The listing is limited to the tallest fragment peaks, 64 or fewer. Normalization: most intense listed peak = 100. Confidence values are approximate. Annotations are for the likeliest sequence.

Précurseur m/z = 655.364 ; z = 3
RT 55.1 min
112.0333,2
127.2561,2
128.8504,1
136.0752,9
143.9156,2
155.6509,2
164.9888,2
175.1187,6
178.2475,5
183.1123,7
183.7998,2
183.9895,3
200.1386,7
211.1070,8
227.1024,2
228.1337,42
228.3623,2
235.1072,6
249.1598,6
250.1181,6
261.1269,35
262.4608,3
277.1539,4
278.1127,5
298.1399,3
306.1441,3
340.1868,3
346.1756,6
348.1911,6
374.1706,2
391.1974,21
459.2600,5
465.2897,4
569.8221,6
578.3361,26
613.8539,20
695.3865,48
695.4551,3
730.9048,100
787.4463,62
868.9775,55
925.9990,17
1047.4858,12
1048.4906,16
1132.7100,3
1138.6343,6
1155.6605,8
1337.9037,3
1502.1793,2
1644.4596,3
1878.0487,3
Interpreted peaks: 136.0752 imm. Y, 175.1187 y1, 200.1386 a2, 211.1070 b2-NH3, 227.1024 internal PE, 228.1337 b2, 235.1072 internal AY, 249.1598 internal YL-CO, 250.1181 internal NY-CO, 277.1539 internal YL, 278.1127 internal NY, 298.1399 internal APE, 306.1441 internal AYA, 340.1868 internal PEI, 348.1911 internal YLA, 374.1706 b3-NH3, 391.1974 b3, 465.2897 y8 2+, 569.8221 y10-NH3 2+, 578.3361 y10 2+, 613.8539 y11 2+, 695.3865 y12 2+, 730.9048 y13 2+, 787.4463 y14 2+, 868.9775 y15 2+, 925.9990 y16 2+, 1138.6343 y10-NH3, 1155.6605 y10
Sequences that fit:
1) INYLAYAPEIAAVMLRR (very high, 99%)
Matched intensity: 80%
Bond coverage: 9 of 16
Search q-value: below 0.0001

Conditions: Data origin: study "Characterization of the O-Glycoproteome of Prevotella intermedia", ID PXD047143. The biological source of the sample is Prevotella intermedia ATCC 25611 = DSM 20706. Sample details: strain: ATCC 25611. The proteins were cleaved with trypsin. Instrument | Orbitrap Fusion Lumos.